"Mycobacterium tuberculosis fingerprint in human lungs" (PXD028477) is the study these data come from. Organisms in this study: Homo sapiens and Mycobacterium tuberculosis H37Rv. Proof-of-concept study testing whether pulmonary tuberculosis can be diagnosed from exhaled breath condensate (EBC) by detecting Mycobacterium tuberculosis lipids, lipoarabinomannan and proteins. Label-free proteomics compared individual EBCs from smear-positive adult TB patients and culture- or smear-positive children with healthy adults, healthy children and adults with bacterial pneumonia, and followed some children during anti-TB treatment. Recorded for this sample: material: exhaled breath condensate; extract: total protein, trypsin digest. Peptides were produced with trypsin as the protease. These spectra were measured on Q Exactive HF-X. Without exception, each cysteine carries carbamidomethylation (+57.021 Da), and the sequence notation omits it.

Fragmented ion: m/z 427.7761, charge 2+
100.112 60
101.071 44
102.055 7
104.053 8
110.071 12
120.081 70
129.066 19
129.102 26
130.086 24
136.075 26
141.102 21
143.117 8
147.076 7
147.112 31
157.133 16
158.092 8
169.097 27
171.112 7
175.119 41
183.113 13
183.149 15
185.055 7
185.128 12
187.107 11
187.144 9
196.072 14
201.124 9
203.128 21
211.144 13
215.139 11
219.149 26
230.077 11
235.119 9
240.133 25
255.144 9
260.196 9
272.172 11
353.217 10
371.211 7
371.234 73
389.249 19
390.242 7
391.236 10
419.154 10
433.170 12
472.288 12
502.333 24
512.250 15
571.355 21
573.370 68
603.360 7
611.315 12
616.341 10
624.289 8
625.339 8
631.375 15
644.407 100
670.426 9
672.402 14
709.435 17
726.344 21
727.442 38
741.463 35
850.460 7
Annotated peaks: y_6 = 644.407 | y_7++ = 371.234 | y_5 = 573.370 | y_1 = 175.119 | y_7 = 741.463 | internal PAA = 240.133 | y_4 = 502.333 | y_3 = 389.249 | a_2 = 183.149 | b_2 = 211.144 | b_4 = 353.217 | y_1-NH3 = 158.092
Peptide candidates:
* LPAAIITR: 99%
Formula: C39H71N11O10 | Error: -1.0 ppm | Intensity explained: 33% | Bond coverage: 6 of 7 | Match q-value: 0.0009 | Measured neutral mass: 853.538 Da